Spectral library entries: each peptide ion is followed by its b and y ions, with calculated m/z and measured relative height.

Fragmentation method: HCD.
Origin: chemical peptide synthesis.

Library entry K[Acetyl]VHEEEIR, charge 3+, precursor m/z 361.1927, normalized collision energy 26
175.1190 = 24 (y1)
204.1237 = 8 (b3++)
268.6450 = 7 (b4++)
270.1812 = 4 (b2)
288.2030 = 48 (y2)
333.1663 = 8 (b5++)
397.6876 = 16 (b6++)
406.6985 = 100 (y6++)
407.2401 = 21 (b3)
417.2456 = 32 (y3)
456.2327 = 47 (y7++)
536.2827 = 6 (b4)
546.2882 = 24 (y4)
665.3253 = 4 (b5)
675.3308 = 30 (y5)
794.3679 = 2 (b6)
812.3897 = 3 (y6)

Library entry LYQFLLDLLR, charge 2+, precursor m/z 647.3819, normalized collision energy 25
175.1190 = 12 (y1)
277.1547 = 37 (b2)
288.2030 = 14 (y2)
401.2871 = 18 (y3)
405.2133 = 44 (b3)
509.3082 = 36 (y8++)
516.3140 = 100 (y4)
552.2817 = 20 (b4)
590.8398 = 14 (y9++)
629.3981 = 77 (y5)
665.3657 = 19 (b5)
742.4822 = 53 (y6)
778.4498 = 10 (b6)
889.5505 = 96 (y7)
1006.5608 = 3 (b8)
1017.6091 = 66 (y8)
1119.6449 = 4 (b9)
1180.6725 = 7 (y9)

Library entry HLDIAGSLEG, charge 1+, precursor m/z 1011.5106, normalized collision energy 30
251.1503 = 73 (b2)
366.1772 = 100 (b3)
479.2613 = 76 (b4)
550.2984 = 79 (b5)
607.3198 = 25 (b6)
694.3519 = 41 (b7)
807.4359 = 24 (b8)
936.4785 = 39 (b9)

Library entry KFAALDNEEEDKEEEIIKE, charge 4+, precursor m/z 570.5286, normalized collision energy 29
148.0604 = 64 (y1)
251.6654 = 9 (y4++)
276.1554 = 100 (y2)
347.2078 = 20 (b3)
380.7080 = 5 (y6++)
389.2395 = 52 (y3)
418.2449 = 89 (b4)
445.2243 = 14 (b8++)
502.3235 = 32 (y4)
509.2768 = 9 (y8++)
531.3289 = 86 (b5)
566.7902 = 52 (y9++)
631.3115 = 63 (y10++)
646.3559 = 66 (b6)
695.8328 = 91 (y11++)
760.3988 = 63 (b7)
817.3756 = 18 (y13++)
824.8705 = 5 (b14++)
874.8890 = 11 (y14++)
889.4414 = 32 (b8)

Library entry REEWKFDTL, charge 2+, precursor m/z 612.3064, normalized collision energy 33
132.1019 = 9 (y1)
233.1496 = 46 (y2)
286.1510 = 7 (b2)
348.1765 = 4 (y3)
365.1876 = 4 (b5++)
415.1936 = 49 (b3)
438.7218 = 35 (b6++)
495.2449 = 3 (y4)
496.2352 = 84 (b7++)
546.7591 = 31 (b8++)
601.2729 = 78 (b4)
623.3399 = 7 (y5)
729.3679 = 100 (b5)
809.4192 = 1 (y6)
876.4363 = 28 (b6)
991.4632 = 44 (b7)
1092.5109 = 1 (b8)

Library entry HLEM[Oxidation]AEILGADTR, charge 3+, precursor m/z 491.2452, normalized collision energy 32
175.1190 = 7 (y1)
251.1503 = 9 (b2)
264.1178 = 11 (b4++)
276.1666 = 76 (y2)
299.6363 = 4 (b5++)
316.6718 = 3 (y6++)
364.1576 = 7 (b6++)
380.1928 = 8 (b3)
391.1936 = 5 (y3)
462.2307 = 8 (y4)
519.2521 = 100 (y5)
527.2283 = 20 (b4)
598.2654 = 31 (b5)
632.3362 = 47 (y6)
727.3079 = 65 (b6)
745.4203 = 15 (y7)
840.3920 = 29 (b7)

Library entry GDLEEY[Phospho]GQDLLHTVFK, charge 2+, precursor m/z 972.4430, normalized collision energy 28
147.1128 = 26 (y1)
286.1397 = 51 (b3)
294.1812 = 87 (y2)
393.2496 = 37 (y3)
415.1823 = 31 (b4)
494.2973 = 67 (y4)
544.2249 = 23 (b5)
631.3562 = 82 (y5)
700.8341 = 23 (y11++)
744.4403 = 52 (y6)
765.3554 = 54 (y12++)
787.2546 = 23 (b6)
829.8767 = 27 (y13++)
857.5244 = 46 (y7)
886.4188 = 50 (y14++)
943.9323 = 4 (y15++)
1087.3616 = 15 (b9)
1100.6099 = 16 (y9)
1157.6313 = 100 (y10)
1200.4457 = 11 (b10)
1313.5297 = 9 (b11)
1400.6610 = 52 (y11)
1450.5886 = 22 (b12)
1529.7036 = 28 (y12)
1551.6364 = 5 (b13)
1650.7047 = 11 (b14)
1658.7462 = 4 (y13)
1797.7731 = 4 (b15)

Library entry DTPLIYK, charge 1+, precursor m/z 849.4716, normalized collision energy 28
147.1128 = 12 (y1)
310.1761 = 53 (y2)
314.1347 = 28 (b3)
423.2602 = 35 (y3)
427.2187 = 100 (b4)
540.3028 = 58 (b5)
633.3970 = 87 (y5)
703.3661 = 14 (b6)
734.4447 = 30 (y6)

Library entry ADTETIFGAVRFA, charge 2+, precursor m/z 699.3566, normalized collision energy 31
187.0713 = 7 (b2)
237.1234 = 3 (y2)
288.1190 = 10 (b3)
393.2245 = 12 (y3)
417.1616 = 4 (b4)
492.2929 = 9 (y4)
518.2093 = 7 (b5)
563.3300 = 7 (y5)
620.3515 = 50 (y6)
631.2933 = 3 (b6)
767.4199 = 100 (y7)
880.5040 = 28 (y8)
981.5516 = 30 (y9)
1110.5942 = 7 (y10)
1161.5898 = 2 (b11)
1211.6418 = 3 (y11)

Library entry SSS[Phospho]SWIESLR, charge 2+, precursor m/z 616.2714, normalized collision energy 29
175.0713 = 15 (b2)
175.1190 = 7 (y1)
288.2030 = 4 (y2)
342.0697 = 3 (b3)
375.2350 = 26 (y3)
402.2242 = 5 (y6++)
504.2776 = 64 (y4)
615.1810 = 2 (b5)
617.3617 = 100 (y5)
803.4410 = 35 (y6)
890.4730 = 28 (y7)
1057.4714 = 8 (y8)